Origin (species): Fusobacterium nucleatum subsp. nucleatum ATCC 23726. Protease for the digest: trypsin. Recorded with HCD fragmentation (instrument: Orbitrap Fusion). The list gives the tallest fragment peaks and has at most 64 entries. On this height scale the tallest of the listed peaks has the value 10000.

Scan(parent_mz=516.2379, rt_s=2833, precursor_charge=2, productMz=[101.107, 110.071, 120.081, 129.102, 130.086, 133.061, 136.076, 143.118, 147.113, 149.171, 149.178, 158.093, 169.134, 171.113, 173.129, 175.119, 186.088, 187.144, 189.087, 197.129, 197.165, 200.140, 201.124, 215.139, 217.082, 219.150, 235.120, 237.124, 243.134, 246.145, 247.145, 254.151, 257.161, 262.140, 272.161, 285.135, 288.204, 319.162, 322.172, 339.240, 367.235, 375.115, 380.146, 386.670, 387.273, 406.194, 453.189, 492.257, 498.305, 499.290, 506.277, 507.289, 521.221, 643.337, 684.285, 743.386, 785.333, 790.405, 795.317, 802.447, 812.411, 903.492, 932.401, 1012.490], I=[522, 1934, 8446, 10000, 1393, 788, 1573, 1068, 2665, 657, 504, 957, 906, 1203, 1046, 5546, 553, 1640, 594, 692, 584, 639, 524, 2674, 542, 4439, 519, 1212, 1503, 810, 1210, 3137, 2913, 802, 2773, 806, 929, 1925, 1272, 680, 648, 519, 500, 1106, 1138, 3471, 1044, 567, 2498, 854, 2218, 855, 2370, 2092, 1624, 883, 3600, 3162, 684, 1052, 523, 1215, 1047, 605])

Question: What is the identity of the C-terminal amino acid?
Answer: Residue: lysine (K).

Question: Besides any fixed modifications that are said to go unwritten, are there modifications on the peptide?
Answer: No reportable modification.

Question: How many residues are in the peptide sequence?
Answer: The peptide has 9 residues.

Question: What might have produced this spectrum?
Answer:
- VFTYDSGDK (0.99)

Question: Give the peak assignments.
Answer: 101.107 imm. K, 120.081 imm. F, 129.102 y(1)-H2O+, 130.086 y(1)-NH3+, 136.076 imm. Y, 147.113 y(1)+, 219.150 a(2)+, 247.145 b(2)+, 262.140 y(2)+, 319.162 y(3)+, 375.115 int DSGD, 380.146 int TYD, 406.194 y(4)+, 521.221 y(5)+, 684.285 y(6)+, 785.333 y(7)+, 932.401 y(8)+
Looks chimeric with: KLFHSMLR, 2+, precursor 516.29. Ions: 175.119 y(1)+, 288.204 y(2)+, 506.277 y(4)+, 643.337 y(5)+, 790.405 y(6)+, 903.492 y(7)+